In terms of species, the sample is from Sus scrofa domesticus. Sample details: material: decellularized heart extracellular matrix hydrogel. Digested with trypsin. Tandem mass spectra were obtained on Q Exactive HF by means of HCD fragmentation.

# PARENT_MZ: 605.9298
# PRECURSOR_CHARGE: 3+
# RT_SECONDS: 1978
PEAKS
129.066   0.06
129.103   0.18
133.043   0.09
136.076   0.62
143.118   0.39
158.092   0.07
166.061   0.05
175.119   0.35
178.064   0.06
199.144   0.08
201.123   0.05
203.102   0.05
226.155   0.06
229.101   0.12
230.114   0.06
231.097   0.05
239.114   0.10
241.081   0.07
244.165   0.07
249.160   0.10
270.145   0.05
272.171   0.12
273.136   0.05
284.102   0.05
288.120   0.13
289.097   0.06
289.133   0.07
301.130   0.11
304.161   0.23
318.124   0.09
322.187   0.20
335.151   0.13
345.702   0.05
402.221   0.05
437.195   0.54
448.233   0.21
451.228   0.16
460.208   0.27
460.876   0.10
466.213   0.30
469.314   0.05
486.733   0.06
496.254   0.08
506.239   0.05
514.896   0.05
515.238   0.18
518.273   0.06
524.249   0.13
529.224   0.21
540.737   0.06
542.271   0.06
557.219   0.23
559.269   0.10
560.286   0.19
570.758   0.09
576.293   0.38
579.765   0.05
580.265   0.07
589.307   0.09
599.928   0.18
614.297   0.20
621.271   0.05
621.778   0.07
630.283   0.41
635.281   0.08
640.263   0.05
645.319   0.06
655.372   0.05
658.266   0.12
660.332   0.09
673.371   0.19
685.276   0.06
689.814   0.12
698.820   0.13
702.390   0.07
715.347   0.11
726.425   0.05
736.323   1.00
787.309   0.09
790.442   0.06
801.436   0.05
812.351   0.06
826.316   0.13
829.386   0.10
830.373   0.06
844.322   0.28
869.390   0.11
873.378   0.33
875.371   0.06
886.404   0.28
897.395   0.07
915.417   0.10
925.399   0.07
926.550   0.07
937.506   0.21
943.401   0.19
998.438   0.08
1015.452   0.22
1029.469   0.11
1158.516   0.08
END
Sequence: C[+39.9949]LYHTEGVHC[+57.0215]QLC[+57.0215]R
P(correct): 70%
Close rivals: other (prob. 30%)
Observed mass: 1814.768 Da
Assignments: {"y1": 175.119, "y2": 335.151, "y3": 448.233, "y4": 576.293, "y5": 736.323, "y6": 873.378, "y6(2+)": 437.195, "y7(2+)": 486.733, "y8": 1029.469, "y8(2+)": 515.238, "y9": 1158.516, "y9(2+)": 579.765, "y10(2+)": 630.283, "y11(2+)": 698.820, "y11(3+)": 466.213, "b4": 557.219, "b5": 658.266, "b6": 787.309, "b7": 844.322, "b8": 943.401, "b9(2+)": 540.737, "y1-NH3": 158.092, "y2-NH3": 318.124, "y4-NH3": 559.269, "y9-H2O(2+)": 570.758, "y10-NH3(2+)": 621.778, "y11-H2O(2+)": 689.814, "b5-H2O": 640.263, "b7-H2O": 826.316, "b8-H2O": 925.399, "a2": 229.101, "a4": 529.224, "parent-H2O(3+)": 599.928, "int. TE-CO": 203.102, "int. TE": 231.097, "int. HT": 239.114, "int. YH-CO": 273.136, "int. TEG": 288.120, "int. C[+57.0215]Q": 289.097, "int. YH": 301.130, "imm C(cam)": 133.043, "imm Y": 136.076}